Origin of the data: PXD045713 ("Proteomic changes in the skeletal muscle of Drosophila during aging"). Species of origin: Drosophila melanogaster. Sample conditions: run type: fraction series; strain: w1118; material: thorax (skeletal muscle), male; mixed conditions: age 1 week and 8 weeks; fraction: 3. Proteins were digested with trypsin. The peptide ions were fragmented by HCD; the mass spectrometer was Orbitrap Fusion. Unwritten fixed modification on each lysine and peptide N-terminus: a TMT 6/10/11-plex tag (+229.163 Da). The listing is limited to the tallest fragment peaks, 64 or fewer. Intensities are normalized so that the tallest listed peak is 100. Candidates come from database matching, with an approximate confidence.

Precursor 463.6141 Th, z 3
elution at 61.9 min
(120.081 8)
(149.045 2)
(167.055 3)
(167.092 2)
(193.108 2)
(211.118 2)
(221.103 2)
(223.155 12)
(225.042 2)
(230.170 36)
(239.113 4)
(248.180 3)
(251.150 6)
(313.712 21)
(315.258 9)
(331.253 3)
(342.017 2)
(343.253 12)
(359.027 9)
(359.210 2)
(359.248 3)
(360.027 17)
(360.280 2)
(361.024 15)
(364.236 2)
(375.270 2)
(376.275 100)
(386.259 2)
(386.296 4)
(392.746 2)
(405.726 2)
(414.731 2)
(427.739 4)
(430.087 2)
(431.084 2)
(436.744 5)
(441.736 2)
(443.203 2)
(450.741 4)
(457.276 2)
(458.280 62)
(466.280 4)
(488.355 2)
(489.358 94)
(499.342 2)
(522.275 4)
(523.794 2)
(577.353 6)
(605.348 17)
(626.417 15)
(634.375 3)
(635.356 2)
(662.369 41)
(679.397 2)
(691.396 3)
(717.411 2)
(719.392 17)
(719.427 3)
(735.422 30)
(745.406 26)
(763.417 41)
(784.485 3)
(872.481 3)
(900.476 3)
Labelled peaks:
120.081	immonium F
211.118	internal TH-CO
221.103	internal TH-H2O
223.155	internal HI-CO
230.170	cleaved tag
239.113	internal TH
251.150	internal HI
313.712	y(3) 2+
315.258	a(1)
343.253	b(1)
359.248	y(1)-NH3
364.236	y(4) 2+
376.275	y(1)
392.746	y(5) 2+
441.736	b(6)-H2O 2+
443.203	internal FGTH
450.741	b(6) 2+
457.276	y(6)-H2O 2+
458.280	b(2)
466.280	y(6) 2+
489.358	y(2)
523.794	y(7) 2+
577.353	a(3)
605.348	b(3)
626.417	y(3)
634.375	a(4)
662.369	b(4)
735.422	a(5)
745.406	b(5)-H2O
763.417	b(5)
784.485	y(5)
872.481	a(6)
900.476	b(6)
Best match: IDFGTHIK
Assignment confidence: very strong
Molecular formula: C59[13C]8H107N13[15N]2O16
Mass error: -1.8 ppm
Protein: Methionine aminopeptidase 2 (und, O61540)
Residues: 220-227
Protein's organism: Drosophila melanogaster
Residues the ladder does not order: none